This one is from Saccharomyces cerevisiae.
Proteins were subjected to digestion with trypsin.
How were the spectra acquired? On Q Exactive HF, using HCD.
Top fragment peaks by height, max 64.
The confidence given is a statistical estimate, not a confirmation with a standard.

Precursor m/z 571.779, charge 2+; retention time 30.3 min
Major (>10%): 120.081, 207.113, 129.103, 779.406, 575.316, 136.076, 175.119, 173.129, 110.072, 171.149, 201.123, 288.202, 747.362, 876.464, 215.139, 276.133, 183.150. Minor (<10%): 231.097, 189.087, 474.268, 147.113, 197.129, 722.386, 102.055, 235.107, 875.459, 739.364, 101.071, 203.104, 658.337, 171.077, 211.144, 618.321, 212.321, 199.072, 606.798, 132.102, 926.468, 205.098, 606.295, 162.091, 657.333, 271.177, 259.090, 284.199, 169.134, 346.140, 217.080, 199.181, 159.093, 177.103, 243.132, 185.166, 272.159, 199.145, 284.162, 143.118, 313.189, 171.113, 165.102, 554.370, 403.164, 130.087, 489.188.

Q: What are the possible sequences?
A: ESFGFTGELR
Certainty: 99%
Could also be: none close

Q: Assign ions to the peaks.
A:
175.12: y1
288.20: y2
474.27: y4
575.32: y5
722.39: y6
779.41: y7
926.47: y8
217.08: b2
271.18: y2-NH3
199.07: b2-H2O
346.14: b3-H2O
403.16: b4-H2O
102.06: a1
189.09: a2
120.08: imm(F)

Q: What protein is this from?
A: Elongation factor 2 (EFT1, P32324), residues 776 to 785.

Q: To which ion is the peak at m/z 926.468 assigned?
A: m/z 926.468 is assigned as y8, that is, the last 8 residues (FGFTGELR), charge 1+.

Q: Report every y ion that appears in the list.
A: y1, y2, y4, y5, y6, y7 and y8.